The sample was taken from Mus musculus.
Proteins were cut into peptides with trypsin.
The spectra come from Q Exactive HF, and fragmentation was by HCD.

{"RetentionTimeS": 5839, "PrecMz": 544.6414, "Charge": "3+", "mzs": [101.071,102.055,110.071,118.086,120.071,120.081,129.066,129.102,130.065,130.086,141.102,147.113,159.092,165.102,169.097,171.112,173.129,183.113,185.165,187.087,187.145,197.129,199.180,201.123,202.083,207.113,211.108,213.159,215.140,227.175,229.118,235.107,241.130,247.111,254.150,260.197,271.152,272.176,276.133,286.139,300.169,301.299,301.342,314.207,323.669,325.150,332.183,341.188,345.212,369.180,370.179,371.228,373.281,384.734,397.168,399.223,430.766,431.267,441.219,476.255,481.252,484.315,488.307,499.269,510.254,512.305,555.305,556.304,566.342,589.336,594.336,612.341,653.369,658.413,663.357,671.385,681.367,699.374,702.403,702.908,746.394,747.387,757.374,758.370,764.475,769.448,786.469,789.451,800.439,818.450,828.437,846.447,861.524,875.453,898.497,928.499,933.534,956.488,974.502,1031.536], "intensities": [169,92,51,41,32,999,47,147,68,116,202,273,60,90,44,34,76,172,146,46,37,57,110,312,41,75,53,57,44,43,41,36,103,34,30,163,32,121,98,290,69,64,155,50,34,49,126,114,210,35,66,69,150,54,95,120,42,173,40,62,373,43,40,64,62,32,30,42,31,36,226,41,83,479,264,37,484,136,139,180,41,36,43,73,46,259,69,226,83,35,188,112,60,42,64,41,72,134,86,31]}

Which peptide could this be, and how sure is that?
EVNRLSFQLGDLLK
Est. probability: 99%

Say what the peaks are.
101.071 is Imm-Q, 102.055 is a1, 120.081 is Imm-F, 129.102 is y1-H2O, 130.086 is y1-NH3, 147.113 is y1, 171.112 is LG internal, 187.145 is y3 2+, 199.180 is LL-CO internal, 201.123 is a2, 207.113 is SF-CO internal, 211.108 is b2-H2O, 227.175 is LL internal, 229.118 is b2, 235.107 is SF internal, 241.130 is b4-H2O 2+, 260.197 is y2, 271.152 is NR internal, 276.133 is FQ internal, 286.139 is LGD internal, 325.150 is b3-H2O, 341.188 is b6-H2O 2+, 373.281 is y3, 384.734 is y7-H2O 2+, 399.223 is LGDL internal, 481.252 is b4-H2O, 488.307 is y4, 594.336 is b5-H2O, 612.341 is b5, 658.413 is y6, 671.385 is a6, 681.367 is b6-H2O, 699.374 is b6, 702.403 is y12 2+, 702.908 is y12 2+ 13C, 769.448 is y7-NH3, 786.469 is y7, 818.450 is a7, 828.437 is b7-H2O, 846.447 is b7, 933.534 is y8, 956.488 is b8-H2O, 974.502 is b8
Looks chimeric with: LWSLLMPTK (2+, m/z 544.81): 300.169 is b2, 345.212 is y3, 476.255 is y4, 589.336 is y5, 789.451 is y7